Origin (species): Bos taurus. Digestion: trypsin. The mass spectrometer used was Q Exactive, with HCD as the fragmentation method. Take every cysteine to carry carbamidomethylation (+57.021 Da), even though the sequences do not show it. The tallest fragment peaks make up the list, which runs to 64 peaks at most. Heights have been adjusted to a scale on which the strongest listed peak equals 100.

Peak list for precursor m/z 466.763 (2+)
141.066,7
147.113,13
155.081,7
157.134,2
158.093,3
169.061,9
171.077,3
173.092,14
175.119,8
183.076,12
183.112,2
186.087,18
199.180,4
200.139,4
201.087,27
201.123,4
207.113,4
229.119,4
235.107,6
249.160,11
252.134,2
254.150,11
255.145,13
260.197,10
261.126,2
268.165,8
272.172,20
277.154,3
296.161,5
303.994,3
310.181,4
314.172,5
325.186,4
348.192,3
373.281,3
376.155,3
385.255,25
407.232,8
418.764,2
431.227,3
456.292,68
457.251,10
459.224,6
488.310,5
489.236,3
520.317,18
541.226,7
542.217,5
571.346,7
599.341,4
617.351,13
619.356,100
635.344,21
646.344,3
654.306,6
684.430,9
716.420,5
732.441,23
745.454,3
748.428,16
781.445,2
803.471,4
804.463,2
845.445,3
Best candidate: EAIYALPR (almost certain, 99%)
Monoisotopic mass: 931.5127 Da
Backbone bonds with an ion: 7 of 7
Source protein: Supervillin (SVIL, O46385)
Protein's organism: Bos taurus
Measured neutral mass: 931.511 Da
Order not shown by the fragments: none
Interpreted peaks:
y5 619.356
y4 456.292
b2 201.087
y3 385.255
y6 732.441
y2 272.172
a2 173.092
y2-NH3 255.145
b2-H2O 183.076
int IY-CO 249.160
y1 175.119
b4-H2O 459.224
int YA 235.107
b3-H2O 296.161
b3 314.172
int YA-CO 207.113
y5++ 310.181
y7 803.471
y1-NH3 158.093
int IY 277.154
int AIY 348.192
Probably co-isolated: ANLDIM[Oxidation]IK [z=2] - y1 147.113, b2 186.087, y2 260.197, y3 407.232, y4 520.317, y5 635.344, y6 748.428